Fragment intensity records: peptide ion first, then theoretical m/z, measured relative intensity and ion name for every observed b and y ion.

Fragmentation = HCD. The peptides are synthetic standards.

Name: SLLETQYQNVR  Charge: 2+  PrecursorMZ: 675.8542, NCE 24
1176.589 ... 30 <b10>; 1150.585 ... 330 <y9>; 1077.521 ... 10 <b9>; 1037.501 ... 789 <y8>; 963.478 ... 30 <b8>
908.458 ... 999 <y7>; 835.420 ... 60 <b7>; 807.411 ... 470 <y6>; 679.352 ... 659 <y5>; 672.356 ... 80 <b6>
632.338 ... 30 <y10²⁺>; 575.796 ... 569 <y9²⁺>; 544.298 ... 90 <b5>; 519.254 ... 50 <y8²⁺>; 516.289 ... 330 <y4>
454.733 ... 160 <y7²⁺>; 443.250 ... 250 <b4>; 404.209 ... 10 <y6²⁺>; 388.230 ... 230 <y3>; 314.207 ... 450 <b3>
274.187 ... 90 <y2>; 201.123 ... 749 <b2>; 175.119 ... 160 <y1>

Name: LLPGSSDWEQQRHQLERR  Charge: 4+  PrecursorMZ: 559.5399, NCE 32
956.462 ... 80 <y15²⁺>; 927.951 ... 40 <y14²⁺>; 884.435 ... 30 <y13²⁺>; 840.919 ... 30 <y12²⁺>; 783.406 ... 90 <y11²⁺>
690.366 ... 40 <y10²⁺>; 670.341 ... 999 <b7>; 637.977 ... 589 <y15³⁺>; 625.845 ... 40 <y9²⁺>; 618.970 ... 190 <y14³⁺>
589.959 ... 50 <y13³⁺>; 561.816 ... 20 <y8²⁺>; 560.949 ... 30 <y12³⁺>; 522.606 ... 180 <y11³⁺>; 417.566 ... 20 <y9³⁺>
331.220 ... 30 <y2>; 227.175 ... 140 <b2>; 175.119 ... 130 <y1>; 166.114 ... 40 <y2²⁺>

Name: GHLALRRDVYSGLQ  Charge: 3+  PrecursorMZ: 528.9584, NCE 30
719.899 ... 879 <b13²⁺>; 695.894 ... 130 <y12²⁺>; 663.357 ... 999 <b12²⁺>; 639.352 ... 40 <y11²⁺>; 634.847 ... 50 <b11²⁺>
591.331 ... 30 <b10²⁺>; 509.799 ... 10 <b9²⁺>; 460.265 ... 70 <b8²⁺>; 308.172 ... 10 <b3>; 260.160 ... 50 <y2>
195.088 ... 70 <b2>; 147.076 ... 609 <y1>

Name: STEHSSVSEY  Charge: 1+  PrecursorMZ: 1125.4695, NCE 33
944.396 ... 325 <b9>; 815.353 ... 277 <b8>; 808.347 ... 445 <y7>; 728.321 ... 602 <b7>; 629.253 ... 662 <b6>
542.221 ... 999 <b5>; 455.188 ... 939 <b4>

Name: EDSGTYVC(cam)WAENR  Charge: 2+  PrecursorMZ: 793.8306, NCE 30
1342.584 ... 60 <y11>; 1255.552 ... 110 <y10>; 1198.531 ... 80 <y9>; 1097.483 ... 420 <y8>; 934.420 ... 589 <y7>
835.352 ... 999 <y6>; 675.321 ... 290 <y5>; 653.241 ... 30 <b6>; 490.178 ... 30 <b5>; 489.242 ... 230 <y4>
418.204 ... 130 <y3>; 289.162 ... 150 <y2>; 245.077 ... 80 <b2>; 175.119 ... 60 <y1>

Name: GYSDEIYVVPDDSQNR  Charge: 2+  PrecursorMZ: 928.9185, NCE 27
1434.686 ... 10 <y12>; 1305.643 ... 70 <y11>; 1192.559 ... 420 <y10>; 1029.496 ... 270 <y9>; 1026.478 ... 70 <b9>
930.428 ... 500 <y8>; 927.409 ... 120 <b8>; 831.359 ... 999 <y7>; 828.341 ... 80 <b7>; 734.306 ... 20 <y6>
665.278 ... 100 <b6>; 619.279 ... 80 <y5>; 552.194 ... 80 <b5>; 504.252 ... 70 <y4>; 423.151 ... 30 <b4>
308.124 ... 20 <b3>; 221.092 ... 20 <b2>

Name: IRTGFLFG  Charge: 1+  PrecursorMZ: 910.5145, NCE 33
835.482 ... 971 <b7>; 797.430 ... 472 <y7>; 688.414 ... 527 <b6>; 641.329 ... 250 <y6>; 575.330 ... 527 <b5>
540.282 ... 333 <y5>; 428.262 ... 250 <b4>; 371.240 ... 333 <b3>; 270.192 ... 999 <b2>; 223.108 ... 333 <y2>

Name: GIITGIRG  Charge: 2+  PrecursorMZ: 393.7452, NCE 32
616.378 ... 709 <y6>; 503.294 ... 999 <y5>; 402.246 ... 390 <y4>; 345.224 ... 40 <y3>; 284.197 ... 20 <b3>
232.140 ... 30 <y2>; 171.113 ... 140 <b2>

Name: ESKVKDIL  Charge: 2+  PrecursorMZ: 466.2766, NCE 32
802.503 ... 70 <y7>; 800.451 ... 160 <b7>; 715.471 ... 130 <y6>; 687.367 ... 180 <b6>; 587.376 ... 270 <y5>
572.340 ... 70 <b5>; 488.308 ... 310 <y4>; 444.245 ... 150 <b4>; 401.755 ... 180 <y7²⁺>; 400.729 ... 340 <b7²⁺>
360.213 ... 50 <y3>; 358.239 ... 70 <y6²⁺>; 345.177 ... 50 <b3>; 344.187 ... 80 <b6²⁺>; 245.186 ... 180 <y2>
217.082 ... 40 <b2>; 132.102 ... 999 <y1>

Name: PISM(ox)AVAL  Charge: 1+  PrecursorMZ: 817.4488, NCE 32
686.354 ... 180 <b7>; 615.317 ... 490 <b6>; 607.312 ... 20 <y6>; 520.280 ... 10 <y5>; 516.249 ... 999 <b5>
445.212 ... 400 <b4>; 373.245 ... 10 <y4>; 302.207 ... 10 <y3>; 298.176 ... 260 <b3>; 211.144 ... 110 <b2>
203.139 ... 30 <y2>